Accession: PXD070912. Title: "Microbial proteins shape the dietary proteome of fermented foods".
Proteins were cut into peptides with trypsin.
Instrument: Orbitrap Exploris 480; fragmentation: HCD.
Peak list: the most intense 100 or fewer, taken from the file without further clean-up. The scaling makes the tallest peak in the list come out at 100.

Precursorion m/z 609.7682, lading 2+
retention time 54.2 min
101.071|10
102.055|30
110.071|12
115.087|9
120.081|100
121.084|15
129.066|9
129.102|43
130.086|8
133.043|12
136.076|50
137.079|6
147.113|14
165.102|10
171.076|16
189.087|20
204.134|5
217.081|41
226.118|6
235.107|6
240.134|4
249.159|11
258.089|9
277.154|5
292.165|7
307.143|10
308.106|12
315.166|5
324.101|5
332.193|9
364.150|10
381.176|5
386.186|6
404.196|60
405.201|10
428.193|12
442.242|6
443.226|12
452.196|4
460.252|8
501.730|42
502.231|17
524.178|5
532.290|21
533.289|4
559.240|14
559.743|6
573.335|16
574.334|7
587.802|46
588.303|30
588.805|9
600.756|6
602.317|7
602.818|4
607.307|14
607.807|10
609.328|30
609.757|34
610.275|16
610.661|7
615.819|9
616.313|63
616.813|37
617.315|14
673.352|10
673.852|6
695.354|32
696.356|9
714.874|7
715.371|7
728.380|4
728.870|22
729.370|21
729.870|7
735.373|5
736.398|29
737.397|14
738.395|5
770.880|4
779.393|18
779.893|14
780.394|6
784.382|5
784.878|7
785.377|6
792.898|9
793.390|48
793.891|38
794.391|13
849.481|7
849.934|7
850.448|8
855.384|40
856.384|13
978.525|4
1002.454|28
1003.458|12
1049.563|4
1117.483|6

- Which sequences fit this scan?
  TDFC[Carbamidomethyl]YKPC[Carbamidomethyl]K (prob. 99%)

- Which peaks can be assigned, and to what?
  120.081 -> imm(F), 121.084 -> imm(F) isotope, 129.102 -> y1-H2O, 130.086 -> y1-NH3, 133.043 -> imm(C(cam)), 136.076 -> imm(Y), 137.079 -> imm(Y) isotope, 147.113 -> y1, 189.087 -> a2, 217.081 -> b2, 258.089 -> int PC[Carbamidomethyl], 292.165 -> int YK, 307.143 -> y2, 308.106 -> int FC[Carbamidomethyl], 324.101 -> int C[Carbamidomethyl]Y, 364.150 -> b3, 386.186 -> y3-H2O, 404.196 -> y3, 405.201 -> y3 isotope, 428.193 -> y6^2+, 452.196 -> int C[Carbamidomethyl]YK, 501.730 -> y7^2+, 502.231 -> y7^2+ isotope, 524.178 -> b4, 532.290 -> y4, 533.289 -> y4 isotope, 559.240 -> y8^2+, 559.743 -> y8^2+ isotope, 600.756 -> p-H2O^2+, 695.354 -> y5, 696.356 -> y5 isotope, 855.384 -> y6, 856.384 -> y6 isotope, 1002.454 -> y7, 1003.458 -> y7 isotope, 1117.483 -> y8

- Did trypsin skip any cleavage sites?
  There are none.

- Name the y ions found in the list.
  y1, y2, y3, y4, y5, y6, y7 and y8.